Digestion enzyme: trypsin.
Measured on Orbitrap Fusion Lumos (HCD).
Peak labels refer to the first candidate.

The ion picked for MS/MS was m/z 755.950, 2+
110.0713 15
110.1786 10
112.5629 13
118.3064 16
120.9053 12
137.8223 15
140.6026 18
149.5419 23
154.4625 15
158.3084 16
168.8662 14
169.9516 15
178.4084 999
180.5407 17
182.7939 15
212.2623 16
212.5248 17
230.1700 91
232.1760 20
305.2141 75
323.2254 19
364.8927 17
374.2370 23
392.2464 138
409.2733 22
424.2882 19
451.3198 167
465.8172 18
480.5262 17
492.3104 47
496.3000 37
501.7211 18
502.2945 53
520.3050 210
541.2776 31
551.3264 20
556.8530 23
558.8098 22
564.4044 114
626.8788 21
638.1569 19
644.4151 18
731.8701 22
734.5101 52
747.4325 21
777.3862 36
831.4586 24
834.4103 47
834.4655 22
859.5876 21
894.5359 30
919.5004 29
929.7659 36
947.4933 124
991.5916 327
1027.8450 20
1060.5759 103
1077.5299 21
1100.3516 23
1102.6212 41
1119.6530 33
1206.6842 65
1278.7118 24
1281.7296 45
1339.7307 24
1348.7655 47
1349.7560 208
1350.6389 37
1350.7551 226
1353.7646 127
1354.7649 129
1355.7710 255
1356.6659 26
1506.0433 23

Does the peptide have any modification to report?
Yes. To report: a TMTpro tag on the N-terminus, carbamidomethylation on C4 and a TMTpro tag on K8.

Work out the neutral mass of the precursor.
1509.885 Da, the result of (m/z minus 1.00728) times 2.

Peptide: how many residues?
8 residues.

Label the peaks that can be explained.
451.3198 [y1]; 564.4044 [y2]; 734.5101 [y4]; 894.5359 [y5]; 991.5916 [y6]; 496.3000 [y6^2+]; 1119.6530 [y7]; 392.2464 [b1]; 520.3050 [b2]; 777.3862 [b4]; 834.4103 [b5]; 947.4933 [b6]; 1060.5759 [b7]; 1102.6212 [y7-NH3]; 502.2945 [b2-H2O]; 492.3104 [a2]; 919.5004 [a6]; 747.4325 [precursor-NH3^2+]; 541.2776 [internal PC[+57.0215]GLL]; 305.2141 [tag ion]

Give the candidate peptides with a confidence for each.
[+304.2071]-SQPC[+57.0215]GLLK[+304.2071]
Confidence: high, 99%

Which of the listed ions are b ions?
b1, b2, b4, b5, b6 and b7.

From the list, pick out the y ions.
y1, y2, y4, y5, y6 and y7.

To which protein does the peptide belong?
Zinc finger FYVE domain-containing protein 16 (ZFYVE16, Q7Z3T8), residues 266 to 273.

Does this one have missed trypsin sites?
None.